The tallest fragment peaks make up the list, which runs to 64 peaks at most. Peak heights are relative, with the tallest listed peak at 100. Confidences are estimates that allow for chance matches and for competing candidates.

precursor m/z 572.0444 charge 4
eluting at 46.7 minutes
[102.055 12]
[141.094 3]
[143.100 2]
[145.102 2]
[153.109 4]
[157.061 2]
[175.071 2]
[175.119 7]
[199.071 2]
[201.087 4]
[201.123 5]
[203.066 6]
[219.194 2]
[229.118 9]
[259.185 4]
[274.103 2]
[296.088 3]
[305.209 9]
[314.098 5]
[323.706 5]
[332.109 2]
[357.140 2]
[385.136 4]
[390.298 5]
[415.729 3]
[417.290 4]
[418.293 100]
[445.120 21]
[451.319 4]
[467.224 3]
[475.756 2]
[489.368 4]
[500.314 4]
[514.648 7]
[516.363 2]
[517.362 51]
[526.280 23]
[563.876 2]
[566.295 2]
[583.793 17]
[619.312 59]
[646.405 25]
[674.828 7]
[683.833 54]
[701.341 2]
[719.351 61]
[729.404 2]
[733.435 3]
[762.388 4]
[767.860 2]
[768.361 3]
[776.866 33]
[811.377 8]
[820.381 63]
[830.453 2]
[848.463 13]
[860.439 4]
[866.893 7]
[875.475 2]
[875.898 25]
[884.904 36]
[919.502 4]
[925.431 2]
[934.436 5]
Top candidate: (+304.21)-LVESDAEADTVREVYER
Probability correct: 0.99
Not ruled out: none in contention
Formula: C90[13C]7H157N26[15N]O36
Calculated mass: 2284.1490 Da
Precursor mass error: -0.2 ppm
Explained intensity: 88%
Order taken from the database: V11-E13, Y15-E16
Peak identities: immonium E 102.055 | internal SD-CO 175.071 | y(1)+ 175.119 | internal AE 201.087 | internal TV 201.123 | internal SD 203.066 | internal VE 229.118 | internal SDA 274.103 | cleaved tag 305.209 | internal ESD-H2O 314.098 | internal ESD 332.109 | a(1)+ 390.298 | b(1)+ 418.293 | y(3)+ 467.224 | y(7)++ 475.756 | a(2)+ 489.368 | b(2)+ 517.362 | y(8)++ 526.280 | y(4)+ 566.295 | y(9)++ 583.793 | y(10)++ 619.312 | b(3)+ 646.405 | y(11)-H2O++ 674.828 | y(11)++ 683.833 | y(12)++ 719.351 | b(4)+ 733.435 | prec+++ 762.388 | y(13)-H2O++ 767.860 | y(13)-H2O++ M+1 768.361 | y(13)++ 776.866 | y(14)-H2O++ 811.377 | y(14)++ 820.381 | b(5)-H2O+ 830.453 | b(5)+ 848.463 | b(13)++ 860.439 | y(15)-H2O++ 875.898 | y(15)++ 884.904 | b(6)+ 919.502 | y(16)-H2O++ 925.431 | y(16)++ 934.436

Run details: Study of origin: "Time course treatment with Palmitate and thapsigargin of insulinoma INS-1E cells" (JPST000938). Material from Rattus rattus was analysed. Experimental condition: material: INS-1E insulinoma cells; strain: INS-1E. Digest: trypsin. Measured on LTQ Orbitrap Velos (HCD).